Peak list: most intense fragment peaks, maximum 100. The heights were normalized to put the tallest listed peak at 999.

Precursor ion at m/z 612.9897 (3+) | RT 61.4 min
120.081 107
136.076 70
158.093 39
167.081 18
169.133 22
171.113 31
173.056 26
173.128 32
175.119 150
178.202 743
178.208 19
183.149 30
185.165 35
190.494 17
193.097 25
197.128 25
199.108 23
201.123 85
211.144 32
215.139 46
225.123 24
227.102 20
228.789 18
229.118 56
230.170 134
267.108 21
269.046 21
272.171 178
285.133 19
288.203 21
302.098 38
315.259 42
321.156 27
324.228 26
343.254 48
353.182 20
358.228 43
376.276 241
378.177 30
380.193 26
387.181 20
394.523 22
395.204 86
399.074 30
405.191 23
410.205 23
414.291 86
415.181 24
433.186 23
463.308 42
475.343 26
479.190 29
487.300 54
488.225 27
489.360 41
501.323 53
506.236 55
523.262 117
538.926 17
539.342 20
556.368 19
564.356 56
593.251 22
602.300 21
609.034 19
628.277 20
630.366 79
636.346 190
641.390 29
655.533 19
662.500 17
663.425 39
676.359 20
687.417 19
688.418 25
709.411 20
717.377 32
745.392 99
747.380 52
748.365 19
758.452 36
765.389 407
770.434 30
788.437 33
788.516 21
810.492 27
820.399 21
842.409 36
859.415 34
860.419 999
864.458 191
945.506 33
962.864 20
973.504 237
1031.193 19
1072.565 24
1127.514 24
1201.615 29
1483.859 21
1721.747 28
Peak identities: {"175.12": "y1+", "395.20": "y3+", "523.26": "y4+", "636.35": "y5+", "765.39": "y6+", "864.46": "y7+", "343.25": "b1+", "414.29": "b2+", "501.32": "b3+", "630.37": "b4+", "745.39": "b5+", "860.42": "b6+", "973.50": "b7+", "1072.57": "b8+", "1201.62": "b9+", "158.09": "y1-NH3+", "321.16": "y2-NH3+", "378.18": "y3-NH3+", "506.24": "y4-NH3+", "747.38": "y6-H2O+", "748.37": "y6-NH3+", "842.41": "b6-H2O+", "315.26": "a1+", "945.51": "a7+", "201.12": "int DL-CO", "229.12": "int DL", "136.08": "imm. Y", "230.17": "tag ion"}
Top candidate: [TMT6plex]-IASEDDLVEIQGYR - 99%
Formula: C77[13C]4H130N19[15N]O28
Monoisotopic mass: 1835.9468 Da
Precursor error: +0.3 ppm
Residues whose order the peaks leave open: G12-Y13

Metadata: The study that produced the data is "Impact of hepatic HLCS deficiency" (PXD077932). Taxonomy: Mus musculus. The sample: run type: fraction series; material: liver; genotype: Hlcs floxed; time: 24 h fasted; tmt mix: eGFP-injected control and iCre-injected Hlcs liver knockout; fraction: 21. Digest: trypsin. For these measurements the instrument was Orbitrap Fusion Lumos and fragmentation was done by HCD.